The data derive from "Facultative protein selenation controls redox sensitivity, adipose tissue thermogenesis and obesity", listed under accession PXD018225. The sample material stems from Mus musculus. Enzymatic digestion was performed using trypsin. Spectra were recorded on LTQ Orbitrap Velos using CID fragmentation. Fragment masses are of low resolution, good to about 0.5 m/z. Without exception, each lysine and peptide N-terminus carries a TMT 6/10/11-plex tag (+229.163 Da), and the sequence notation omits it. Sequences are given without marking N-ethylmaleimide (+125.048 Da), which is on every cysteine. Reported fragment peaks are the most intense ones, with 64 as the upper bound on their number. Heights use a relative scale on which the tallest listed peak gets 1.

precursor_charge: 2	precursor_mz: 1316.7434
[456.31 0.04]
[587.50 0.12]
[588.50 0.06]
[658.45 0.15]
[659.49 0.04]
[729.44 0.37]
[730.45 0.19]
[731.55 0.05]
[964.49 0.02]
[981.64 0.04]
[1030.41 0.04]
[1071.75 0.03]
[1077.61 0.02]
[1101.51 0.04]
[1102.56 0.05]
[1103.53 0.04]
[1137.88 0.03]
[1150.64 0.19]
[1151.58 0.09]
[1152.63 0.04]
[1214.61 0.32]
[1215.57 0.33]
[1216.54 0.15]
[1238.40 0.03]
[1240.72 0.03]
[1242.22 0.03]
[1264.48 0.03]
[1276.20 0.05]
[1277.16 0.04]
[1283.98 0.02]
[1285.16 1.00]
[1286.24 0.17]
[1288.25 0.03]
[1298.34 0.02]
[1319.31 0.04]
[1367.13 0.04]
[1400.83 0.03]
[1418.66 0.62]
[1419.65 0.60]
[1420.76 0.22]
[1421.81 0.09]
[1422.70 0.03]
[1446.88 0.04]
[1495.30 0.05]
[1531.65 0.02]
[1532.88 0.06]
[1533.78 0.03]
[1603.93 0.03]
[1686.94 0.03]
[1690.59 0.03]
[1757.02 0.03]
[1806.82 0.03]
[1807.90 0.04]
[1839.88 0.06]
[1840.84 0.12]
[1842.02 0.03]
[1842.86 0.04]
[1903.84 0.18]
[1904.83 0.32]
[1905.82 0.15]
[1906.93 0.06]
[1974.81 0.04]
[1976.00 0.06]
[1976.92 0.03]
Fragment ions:
m/z 964.49: y6+
m/z 1077.61: y7+ +I
m/z 1418.66: y10+ +PPF
m/z 1531.65: y11+ +I
m/z 1806.82: y14+ +GM[Oxidation]A
m/z 1903.84: y15+ +P
m/z 456.31: b2+ +IL
m/z 587.50: b3+ +M
m/z 658.45: b4+ +A
m/z 729.44: b5+ +A
m/z 1030.41: b8+ +PGM[Oxidation]
m/z 1101.51: b9+ +A
m/z 1214.61: b10+ +I
m/z 1400.83: y10-H2O+
m/z 588.50: b3+ isotope
m/z 659.49: b4+ isotope
m/z 730.45: b5+ isotope
m/z 1419.65: y10+ isotope
m/z 1807.90: y14+ isotope
Proposed sequence: ILMAAPGM[Oxidation]AIPPFIMNTLEK (0.99)
Precursor error: +4.4 ppm
Cleavages seen: 10 of 19
Source protein: Sideroflexin-1 (Sfxn1, Q99JR1)
Organism: Mus musculus
Precursor neutral mass: 2631.472 Da
Order not fixed by the main ion series: I1-L2, G7-M8, P11-F13, M15-K20